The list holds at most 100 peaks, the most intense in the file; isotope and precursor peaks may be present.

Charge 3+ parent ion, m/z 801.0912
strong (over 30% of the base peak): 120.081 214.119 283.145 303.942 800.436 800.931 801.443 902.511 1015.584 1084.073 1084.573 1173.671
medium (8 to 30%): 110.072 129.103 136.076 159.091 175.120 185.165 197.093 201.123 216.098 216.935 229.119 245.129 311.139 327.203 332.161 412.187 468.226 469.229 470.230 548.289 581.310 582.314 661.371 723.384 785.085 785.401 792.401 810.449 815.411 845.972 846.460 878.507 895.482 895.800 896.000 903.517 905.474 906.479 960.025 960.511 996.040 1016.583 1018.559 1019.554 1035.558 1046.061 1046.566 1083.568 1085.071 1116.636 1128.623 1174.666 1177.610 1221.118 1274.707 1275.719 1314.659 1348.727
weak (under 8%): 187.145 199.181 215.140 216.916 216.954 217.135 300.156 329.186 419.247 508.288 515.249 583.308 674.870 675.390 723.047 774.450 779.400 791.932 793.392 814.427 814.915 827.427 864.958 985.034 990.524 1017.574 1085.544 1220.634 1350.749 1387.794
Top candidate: FYTAEVASAIGYLHSLNIIYR (99%)
Molecular formula: C113H169N27O31
Precursor mass error: +1.7 ppm
Matched intensity: 26%
Backbone bonds with an ion: 9 of 20
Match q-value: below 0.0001
Protein match: Serine/threonine-protein kinase Sgk2 (Sgk2, Q9QZS5)
Precursor neutral mass: 2400.252 Da
Residues the ladder does not order: F1-Y2, E5-V6, S8-I10, G11-L13, S15-Y20
Explained peaks:
ion	m/z
immonium H	110.072
immonium F	120.081
immonium Y	136.076
y1	175.120
a2	283.145
internal AEV	300.156
b2	311.139
b3	412.187
y8²⁺	508.288
y5-NH3	661.371
y11²⁺	674.870
y6-NH3	774.450
y14²⁺	810.449
y15²⁺	845.972
y7	878.507
y17²⁺	960.025
y8	1015.584
y8 iso1	1016.583
y19²⁺	1046.061
y19²⁺ iso1	1046.566
y10-NH3	1274.707
y10-NH3 iso1	1275.719
y11	1348.727
Probably mixed in: VNLTGTIQLLEIMR, charge 2, m/z 800.96; its peaks: b2 214.119, b3 327.203, y4 548.289, y7 902.511, y10 1173.671, y12 1387.794

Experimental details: Sample from Mus musculus. The sample: genotype: wild type; health: healthy. The digestion used trypsin. Tandem mass spectra were obtained on Q Exactive HF-X by means of HCD fragmentation.